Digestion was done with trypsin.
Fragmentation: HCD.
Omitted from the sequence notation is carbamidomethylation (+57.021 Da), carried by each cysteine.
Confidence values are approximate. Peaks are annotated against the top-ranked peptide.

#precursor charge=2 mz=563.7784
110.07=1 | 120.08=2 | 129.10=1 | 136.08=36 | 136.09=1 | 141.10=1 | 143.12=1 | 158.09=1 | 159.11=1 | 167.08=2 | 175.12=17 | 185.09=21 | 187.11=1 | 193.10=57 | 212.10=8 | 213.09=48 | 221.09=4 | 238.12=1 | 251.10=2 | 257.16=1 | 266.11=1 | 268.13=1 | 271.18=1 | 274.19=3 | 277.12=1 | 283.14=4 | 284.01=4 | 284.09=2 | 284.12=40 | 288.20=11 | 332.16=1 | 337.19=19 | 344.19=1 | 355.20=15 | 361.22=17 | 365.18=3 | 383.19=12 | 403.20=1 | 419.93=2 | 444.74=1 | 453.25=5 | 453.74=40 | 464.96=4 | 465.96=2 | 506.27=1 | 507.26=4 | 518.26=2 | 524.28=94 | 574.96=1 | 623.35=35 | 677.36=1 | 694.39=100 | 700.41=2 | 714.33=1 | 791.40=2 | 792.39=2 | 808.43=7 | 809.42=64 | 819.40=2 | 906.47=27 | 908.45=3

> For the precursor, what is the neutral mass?
That works out to 1125.542 Da: (m/z − 1.00728) × 2.

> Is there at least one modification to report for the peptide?
Yes. To report: deamidation on N4.

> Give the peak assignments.
imm(Y) 136.08, y1-NH3 158.09, int SV-CO 159.11, y1 175.12, int PN(+0.98)-CO 185.09, int SV 187.11, a2 193.10, int PN(+0.98) 213.09, b2 221.09, int YS 251.10, y2-NH3 257.16, y2 274.19, int PN(+0.98)A 284.12, y3-NH3 344.19, y3 361.22, int PN(+0.98)AV 383.19, y8-H2O 2+ 444.74, y8 2+ 453.74, y4-H2O 506.27, y4-NH3 507.26, y4 524.28, y5 623.35, y6-NH3 677.36, y6 694.39, y7-H2O 791.40, y7-NH3 792.39, y7 809.42, y8 906.47

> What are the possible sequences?
GYPN(+0.98)AVYSVR
Probability: 99%
Close rivals: -

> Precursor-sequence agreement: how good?
Calculation gives m/z 563.7800, hence an error of -2.9 ppm.

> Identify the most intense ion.
m/z 694.39 is y6: the last 6 residues (AVYSVR), charge 1+.